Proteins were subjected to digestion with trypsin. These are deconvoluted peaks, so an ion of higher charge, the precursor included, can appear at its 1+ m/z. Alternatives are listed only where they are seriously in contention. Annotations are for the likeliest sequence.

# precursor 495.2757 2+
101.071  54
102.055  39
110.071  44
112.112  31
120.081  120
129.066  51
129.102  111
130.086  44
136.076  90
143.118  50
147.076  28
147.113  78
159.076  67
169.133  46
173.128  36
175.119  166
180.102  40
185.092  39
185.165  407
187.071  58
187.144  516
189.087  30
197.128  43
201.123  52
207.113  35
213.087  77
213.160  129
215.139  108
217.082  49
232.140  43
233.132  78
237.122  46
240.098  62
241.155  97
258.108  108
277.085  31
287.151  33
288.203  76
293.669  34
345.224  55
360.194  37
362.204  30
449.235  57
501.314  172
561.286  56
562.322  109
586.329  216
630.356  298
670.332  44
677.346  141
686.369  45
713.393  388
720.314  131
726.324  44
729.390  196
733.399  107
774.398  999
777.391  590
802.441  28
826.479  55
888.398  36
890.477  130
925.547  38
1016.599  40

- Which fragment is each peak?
  175.119 -> y1, 232.140 -> y2, 345.224 -> y3, 501.314 -> y5, 630.356 -> y6, 777.391 -> y7, 890.477 -> y8, 213.160 -> b2, 360.194 -> b3, 713.393 -> y7-CH4SO, 826.479 -> y8-CH4SO, 185.165 -> a2, 102.055 -> immonium E

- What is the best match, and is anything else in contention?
  VIM[Oxidation]EGVLGR (99%)